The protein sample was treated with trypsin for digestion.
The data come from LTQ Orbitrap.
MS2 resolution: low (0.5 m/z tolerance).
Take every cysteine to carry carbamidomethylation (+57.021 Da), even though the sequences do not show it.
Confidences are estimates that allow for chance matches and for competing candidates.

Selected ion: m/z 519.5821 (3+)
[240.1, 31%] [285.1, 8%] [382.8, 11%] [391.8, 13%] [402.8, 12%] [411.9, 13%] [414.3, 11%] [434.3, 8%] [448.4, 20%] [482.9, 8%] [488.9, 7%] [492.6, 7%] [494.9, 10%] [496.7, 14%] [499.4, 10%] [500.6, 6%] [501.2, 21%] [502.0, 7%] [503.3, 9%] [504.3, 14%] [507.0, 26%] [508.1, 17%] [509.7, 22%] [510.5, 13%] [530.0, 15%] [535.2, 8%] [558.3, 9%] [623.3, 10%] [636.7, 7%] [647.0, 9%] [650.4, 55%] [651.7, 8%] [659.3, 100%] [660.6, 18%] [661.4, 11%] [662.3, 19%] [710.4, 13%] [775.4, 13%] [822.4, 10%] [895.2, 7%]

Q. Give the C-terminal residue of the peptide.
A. Lysine [K].

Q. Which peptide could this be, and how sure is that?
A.
1. HFIHSCLYGSDSK(+6.02) [99%]

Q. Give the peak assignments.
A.
240.1	y(2)
499.4	y(5)
662.3	y(6)
775.4	y(7)
636.7	y(11)^2+
710.4	y(12)^2+
285.1	b(2)
535.2	b(4)
391.8	b(6)^2+
895.2	b(7)
448.4	b(7)^2+
530.0	b(8)^2+
558.3	b(9)^2+
659.3	b(11)^2+
382.8	b(6)-18^2+
650.4	b(11)-18^2+

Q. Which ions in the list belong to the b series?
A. b2, b4, b6, b7, b8, b9 and b11.

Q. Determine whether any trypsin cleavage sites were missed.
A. Zero.

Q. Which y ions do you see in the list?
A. y2, y5, y6, y7, y11 and y12.

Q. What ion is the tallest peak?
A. m/z 659.3 = b(11)^2+; the first 11 residues (HFIHSCLYGSD), charge 2+.